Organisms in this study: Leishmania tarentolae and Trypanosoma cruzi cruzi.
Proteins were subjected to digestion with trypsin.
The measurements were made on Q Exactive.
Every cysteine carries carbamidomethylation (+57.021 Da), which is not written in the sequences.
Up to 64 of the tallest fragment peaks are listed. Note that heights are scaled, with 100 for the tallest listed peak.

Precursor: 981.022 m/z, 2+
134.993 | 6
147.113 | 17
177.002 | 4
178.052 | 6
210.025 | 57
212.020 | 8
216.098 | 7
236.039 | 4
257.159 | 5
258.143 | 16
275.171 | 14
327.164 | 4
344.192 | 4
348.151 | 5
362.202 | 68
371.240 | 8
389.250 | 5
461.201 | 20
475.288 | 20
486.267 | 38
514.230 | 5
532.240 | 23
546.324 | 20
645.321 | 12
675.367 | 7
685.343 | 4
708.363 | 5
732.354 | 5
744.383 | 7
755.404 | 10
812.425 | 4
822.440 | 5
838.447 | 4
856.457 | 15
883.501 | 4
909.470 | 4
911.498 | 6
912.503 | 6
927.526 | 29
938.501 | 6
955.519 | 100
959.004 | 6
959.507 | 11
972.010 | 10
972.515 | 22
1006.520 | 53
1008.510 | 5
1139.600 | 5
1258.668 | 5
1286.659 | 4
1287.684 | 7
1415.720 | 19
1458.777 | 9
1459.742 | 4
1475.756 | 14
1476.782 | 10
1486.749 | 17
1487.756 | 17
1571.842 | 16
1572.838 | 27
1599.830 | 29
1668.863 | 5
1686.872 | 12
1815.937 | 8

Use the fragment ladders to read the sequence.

Precursor m/z = 981.022, charge = 2+, neutral mass = 1960.029 Da.

Beginning at water plus a proton (19.018), read the y ions from the C-terminus:
y1 147.113: +128.095 = K
y2 275.171: +128.058 = Q
y3 362.202: +87.031 = S
y4 475.288: +113.086 = L/I
y5 546.324: +71.036 = A
y6 675.367: +129.043 = E
y7 822.440: +147.073 = F
y8 909.470: +87.030 = S
y9 1006.520: +97.050 = P
y? 1475.756: +469.236 = residues not identified by this step
From the last y ion to the whole peptide (MH+): 485.28 = residues not identified by this step

Beginning at a proton (1.007), read the b ions from the N-terminus:
b? 371.240: +370.233 = residues not identified by this step
b? 486.267: +115.027 = D
b? 755.404: +269.137 = residues not identified by this step
b? 856.457: +101.053 = T
b? 955.519: +99.062 = V
b? 1139.600: +184.081 = maybe P + S; order not shown
b? 1286.659: +147.059 = F
b? 1415.720: +129.061 = E
b? 1486.749: +71.029 = A
b? 1599.830: +113.081 = L/I
b? 1686.872: +87.042 = S
Step from the final b ion to the whole peptide (MH+ - H2O): 256.15 = maybe K + Q; order not shown

So far the sequence reads {370.233}D{269.137}TVPSFEALSQK, with masses in place of the unread parts. Mass does not tell L from I, so L stands for either.

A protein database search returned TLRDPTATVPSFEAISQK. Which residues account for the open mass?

370.233 Da is TLR, whose residues add up to 370.233.
269.137 Da is PTA, whose residues add up to 269.138.
Its calculated mass is 1960.027 Da, and the precursor gives 1960.029.

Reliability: 99%
Annotated peaks: 147.113: y(1) | 275.171: y(2) | 362.202: y(3) | 475.288: y(4) | 546.324: y(5) | 675.367: y(6) | 822.440: y(7) | 909.470: y(8) | 1006.520: y(9) | 1475.756: y(14) | 371.240: b(3) | 486.267: b(4) | 755.404: b(7) | 856.457: b(8) | 955.519: b(9) | 1139.600: b(11) | 1286.659: b(12) | 1415.720: b(13) | 708.363: b(13)²⁺ | 1486.749: b(14) | 1599.830: b(15) | 1686.872: b(16) | 257.159: y(2)-H2O | 258.143: y(2)-NH3 | 344.192: y(3)-H2O | 838.447: b(8)-H2O | 938.501: b(9)-NH3 | 1668.863: b(16)-H2O | 927.526: a(9) | 1571.842: a(15) | 972.010: precursor-H2O²⁺ | 972.515: precursor-NH3²⁺ | 216.098: int SQ | 461.201: int PSFE | 532.240: int PSFEA | 645.321: int PSFEAI | 1487.756: b(14)+i | 1572.838: a(15)+i